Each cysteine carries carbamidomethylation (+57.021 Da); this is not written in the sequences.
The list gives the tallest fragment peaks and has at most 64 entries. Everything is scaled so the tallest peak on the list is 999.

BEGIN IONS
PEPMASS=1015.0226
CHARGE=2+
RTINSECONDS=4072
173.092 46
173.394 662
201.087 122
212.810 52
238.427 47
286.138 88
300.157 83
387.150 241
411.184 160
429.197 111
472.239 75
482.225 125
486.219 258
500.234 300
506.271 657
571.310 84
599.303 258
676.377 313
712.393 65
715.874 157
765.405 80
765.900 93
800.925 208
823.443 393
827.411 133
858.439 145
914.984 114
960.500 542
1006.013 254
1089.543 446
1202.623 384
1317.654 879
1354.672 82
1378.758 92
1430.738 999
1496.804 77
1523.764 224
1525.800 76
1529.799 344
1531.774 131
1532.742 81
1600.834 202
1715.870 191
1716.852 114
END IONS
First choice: EAIDAVIDLEHFGLPFSR (prob. 99%)
Modifications: none | Elemental formula: C93H141N23O28 | Explained intensity: 81% | Backbone bonds with an ion: 12 of 17 | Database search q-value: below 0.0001 | Organism: Ferrimicrobium acidiphilum | Observed mass: 2028.031 Da
Peak assignments:
173.092,a2
201.087,b2
286.138,int. DAV
300.157,int. AID
411.184,b4-H2O
429.197,b4
472.239,a5
482.225,b5-H2O
500.234,b5
506.271,y4
571.310,a6
599.303,b6
676.377,y6
712.393,b7
715.874,y12^2
765.405,y13^2
765.900,y13^2 M+1
800.925,y14^2
823.443,y7
827.411,b8
858.439,y15^2
914.984,y16^2
960.500,y8
1006.013,prec-H2O^2
1089.543,y9
1202.623,y10
1317.654,y11
1430.738,y12
1523.764,b14
1529.799,y13
1600.834,y14
1715.870,y15

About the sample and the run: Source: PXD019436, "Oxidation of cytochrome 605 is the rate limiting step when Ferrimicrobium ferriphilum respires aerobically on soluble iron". Sample organism: Ferrimicrobium acidiphilum DSM 19497. Sample details: run type: fraction series; strain: DSM 19497; material: cells; fraction: basic reverse phase fraction 01. The protease used was trypsin. Measured on Orbitrap Fusion (HCD).